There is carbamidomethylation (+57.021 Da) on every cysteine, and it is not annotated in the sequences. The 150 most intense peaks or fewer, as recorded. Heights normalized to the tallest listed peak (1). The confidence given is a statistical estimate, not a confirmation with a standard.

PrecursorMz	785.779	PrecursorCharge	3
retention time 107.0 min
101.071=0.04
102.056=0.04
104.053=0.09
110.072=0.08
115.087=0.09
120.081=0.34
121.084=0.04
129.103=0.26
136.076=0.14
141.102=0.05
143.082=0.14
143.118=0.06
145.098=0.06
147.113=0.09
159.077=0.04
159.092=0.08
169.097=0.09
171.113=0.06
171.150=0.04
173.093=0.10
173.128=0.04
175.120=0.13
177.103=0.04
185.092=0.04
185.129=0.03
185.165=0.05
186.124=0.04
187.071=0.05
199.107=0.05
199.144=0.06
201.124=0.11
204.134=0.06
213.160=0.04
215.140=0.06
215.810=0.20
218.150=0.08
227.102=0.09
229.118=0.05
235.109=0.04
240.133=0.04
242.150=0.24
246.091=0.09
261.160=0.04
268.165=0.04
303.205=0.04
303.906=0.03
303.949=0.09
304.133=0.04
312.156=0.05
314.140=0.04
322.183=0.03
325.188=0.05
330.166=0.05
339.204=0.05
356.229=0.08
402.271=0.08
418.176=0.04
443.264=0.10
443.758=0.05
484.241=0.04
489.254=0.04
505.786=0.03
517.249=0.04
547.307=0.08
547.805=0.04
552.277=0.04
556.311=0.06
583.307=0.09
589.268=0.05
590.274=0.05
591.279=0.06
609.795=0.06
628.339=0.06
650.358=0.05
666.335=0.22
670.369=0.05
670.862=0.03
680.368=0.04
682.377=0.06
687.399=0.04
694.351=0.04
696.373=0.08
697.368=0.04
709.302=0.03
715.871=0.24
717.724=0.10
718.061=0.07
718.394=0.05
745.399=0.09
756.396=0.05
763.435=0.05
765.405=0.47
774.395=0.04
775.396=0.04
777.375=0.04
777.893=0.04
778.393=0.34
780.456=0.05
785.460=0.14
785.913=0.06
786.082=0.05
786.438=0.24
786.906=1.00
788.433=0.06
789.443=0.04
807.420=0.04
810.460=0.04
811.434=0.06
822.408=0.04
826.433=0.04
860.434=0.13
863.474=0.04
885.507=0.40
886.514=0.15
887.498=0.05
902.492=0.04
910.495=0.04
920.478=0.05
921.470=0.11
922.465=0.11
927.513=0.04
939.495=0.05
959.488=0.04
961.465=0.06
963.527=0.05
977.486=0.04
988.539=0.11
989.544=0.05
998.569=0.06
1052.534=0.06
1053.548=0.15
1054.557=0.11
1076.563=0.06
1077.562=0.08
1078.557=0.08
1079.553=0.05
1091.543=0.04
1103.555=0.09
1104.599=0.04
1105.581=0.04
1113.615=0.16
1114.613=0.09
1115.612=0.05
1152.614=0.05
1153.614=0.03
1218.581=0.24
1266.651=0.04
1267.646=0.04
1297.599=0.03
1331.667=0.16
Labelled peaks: 147.113 y1 +K, 204.134 y2 +G, 303.205 y3 +V, 402.271 y4 +V, 687.399 y7 +DAV, 885.507 y9 +PT, 443.264 y9 2+, 1113.615 y11 +DL, 788.433 y15 2+, 356.229 b3 +QKV, 780.456 b7, 927.513 b8 +F, 129.103 y1-H2O, 186.124 y2-H2O, 670.369 y7-NH3, 240.133 b2-NH3, 339.204 b3-NH3, 650.358 b6-NH3, 325.188 b6-H2O 2+, 763.435 b7-NH3, 910.495 b8-NH3, 505.786 b9-H2O 2+, 556.311 b10-H2O 2+, 670.862 b12-NH3 2+, 101.071 a1, 312.156 VPD internal, 330.166 TID internal, 484.241 PTDAV internal, 583.307 PTDAVV internal, 120.081 immonium F, 121.084 immonium F M+1, 886.514 y9 M+1, 1114.613 y11 M+1, 1115.612 y11 M+2
Best match: QKVPDVLFTTIDLPTDAVVVGK
Reliability: probable
Mods: none; Monoisotopic mass: 2354.3097 Da; Share of listed intensity explained: 23%; Protein: C2 domain-containing protein 5 (C2cd5, Q7TPS5); Neutral mass: 2354.315 Da; Residues the ladder does not order: Q1-V3, P4-L7, T9-I11, D12-L13, P14-T15, D16-V18

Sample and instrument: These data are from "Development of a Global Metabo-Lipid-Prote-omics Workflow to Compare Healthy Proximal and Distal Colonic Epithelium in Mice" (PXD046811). This one is from Mus musculus. Recorded for this sample: genotype: wild type; health: healthy. The sample was digested using trypsin. Which instrument and fragmentation? Q Exactive HF-X and HCD.